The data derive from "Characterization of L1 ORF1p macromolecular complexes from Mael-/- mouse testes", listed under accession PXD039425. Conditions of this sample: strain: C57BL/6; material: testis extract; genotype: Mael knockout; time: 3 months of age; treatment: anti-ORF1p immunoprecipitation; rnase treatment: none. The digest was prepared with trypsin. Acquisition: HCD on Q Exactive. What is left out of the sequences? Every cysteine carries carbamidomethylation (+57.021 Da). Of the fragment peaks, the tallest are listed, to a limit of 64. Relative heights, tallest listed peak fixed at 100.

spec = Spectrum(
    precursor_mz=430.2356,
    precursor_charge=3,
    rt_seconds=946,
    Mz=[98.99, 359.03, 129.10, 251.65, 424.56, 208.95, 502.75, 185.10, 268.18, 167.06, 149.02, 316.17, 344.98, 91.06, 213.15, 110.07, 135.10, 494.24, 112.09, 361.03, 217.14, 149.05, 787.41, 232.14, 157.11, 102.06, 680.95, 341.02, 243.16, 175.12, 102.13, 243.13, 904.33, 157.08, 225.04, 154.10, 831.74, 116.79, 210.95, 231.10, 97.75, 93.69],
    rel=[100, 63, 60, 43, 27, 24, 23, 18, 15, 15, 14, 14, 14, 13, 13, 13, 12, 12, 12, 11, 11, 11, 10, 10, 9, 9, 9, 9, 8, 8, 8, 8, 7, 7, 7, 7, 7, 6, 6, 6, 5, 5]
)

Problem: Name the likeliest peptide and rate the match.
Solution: KRPFEENRGR, 99%

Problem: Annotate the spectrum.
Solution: 251.65 (y4(2+)), 424.56 (parent-NH3(3+)), 502.75 (y8(2+)), 268.18 (b2-NH3), 316.17 (y5(2+)), 494.24 (y8-NH3(2+)), 112.09 (imm R-NH3), 787.41 (b6), 232.14 (y2), 157.11 (y1-H2O), 102.06 (imm E), 175.12 (y1), 243.13 (y4-NH3(2+))